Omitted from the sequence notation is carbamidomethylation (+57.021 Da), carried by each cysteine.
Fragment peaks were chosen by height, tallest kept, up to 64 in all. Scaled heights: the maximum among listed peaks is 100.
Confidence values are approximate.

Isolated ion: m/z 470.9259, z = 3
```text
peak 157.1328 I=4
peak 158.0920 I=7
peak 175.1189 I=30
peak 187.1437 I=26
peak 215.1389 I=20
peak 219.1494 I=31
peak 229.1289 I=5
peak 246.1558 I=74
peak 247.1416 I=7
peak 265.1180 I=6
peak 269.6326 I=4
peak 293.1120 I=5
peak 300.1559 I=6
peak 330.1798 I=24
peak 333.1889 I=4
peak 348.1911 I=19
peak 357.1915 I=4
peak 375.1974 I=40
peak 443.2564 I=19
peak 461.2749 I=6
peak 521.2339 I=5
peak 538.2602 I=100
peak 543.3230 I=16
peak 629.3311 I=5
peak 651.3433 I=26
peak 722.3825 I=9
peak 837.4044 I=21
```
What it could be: {"FVTLIDALYEAR": "almost certain, 99%"}
PTMs: none
Theoretical neutral mass: 1409.7555 Da
Mass error: +0.3 ppm
Explained intensity: 91%
Species: Ruegeria pomeroyi
Precursor neutral mass: 1409.756 Da
Order not shown by the fragments: F1-V2
Peak labels:
y_1-NH3	158.0920
y_1	175.1189
int TL-CO	187.1437
int TL	215.1389
a_2	219.1494
y_2-NH3	229.1289
y_2	246.1558
b_2	247.1416
int YE-CO	265.1180
y_4²⁺	269.6326
int YE	293.1120
int IDA	300.1559
b_3-H2O	330.1798
b_3	348.1911
y_3-H2O	357.1915
y_3	375.1974
b_4	461.2749
y_4-NH3	521.2339
y_4	538.2602
y_5	651.3433
y_6	722.3825
y_7	837.4044

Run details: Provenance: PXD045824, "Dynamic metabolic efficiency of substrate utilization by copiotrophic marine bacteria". Species in the dataset: Alteromonas macleodii and Ruegeria pomeroyi DSS-3. Conditions of this sample: strain: DSS-3; material: cells; medium: acetate. Cleavage enzyme: trypsin. Source instrument: Orbitrap Fusion.